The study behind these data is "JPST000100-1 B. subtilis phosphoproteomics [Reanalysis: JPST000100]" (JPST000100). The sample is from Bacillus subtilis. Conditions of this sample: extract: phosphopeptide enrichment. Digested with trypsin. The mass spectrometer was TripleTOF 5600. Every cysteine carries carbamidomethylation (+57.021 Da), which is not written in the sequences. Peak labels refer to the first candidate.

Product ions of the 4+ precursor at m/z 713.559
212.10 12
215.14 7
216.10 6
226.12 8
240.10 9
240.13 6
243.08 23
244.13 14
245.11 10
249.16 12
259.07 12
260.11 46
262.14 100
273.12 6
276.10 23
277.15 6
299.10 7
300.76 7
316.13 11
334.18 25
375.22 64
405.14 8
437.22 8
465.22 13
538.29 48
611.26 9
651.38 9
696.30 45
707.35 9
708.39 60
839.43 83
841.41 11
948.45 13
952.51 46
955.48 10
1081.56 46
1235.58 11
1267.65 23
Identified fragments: 262.14 -> y2 +DK, 375.22 -> y3 +I, 538.29 -> y4 +Y, 651.38 -> y5 +L, 708.39 -> y6 +G, 839.43 -> y7 +M, 952.51 -> y8 +I, 1081.56 -> y9 +E, 1267.65 -> y10 +W, 260.11 -> b2 +MQ, 244.13 -> y2-H2O, 245.11 -> y2-NH3, 243.08 -> b2-NH3, 249.16 -> int. LY-CO, 277.15 -> int. LY, 316.13 -> int. WE, 334.18 -> int. GLY, 465.22 -> int. MGLY
Possible sequences:
- MQEAS(ph)NGKDTM(ox)TGHWEIMGLYIDK (0.30)
- M(ox)QEAS(ph)NGKDTMTGHWEIMGLYIDK (0.20)
- M(ox)QEASNGKDT(ph)MTGHWEIMGLYIDK (0.20)
- M(ox)QEASNGKDTMT(ph)GHWEIMGLYIDK (0.15)
The peaks do not settle the modification site.
Source protein: Phosphopentomutase (drm, P46353)
Neutral mass: 2850.207 Da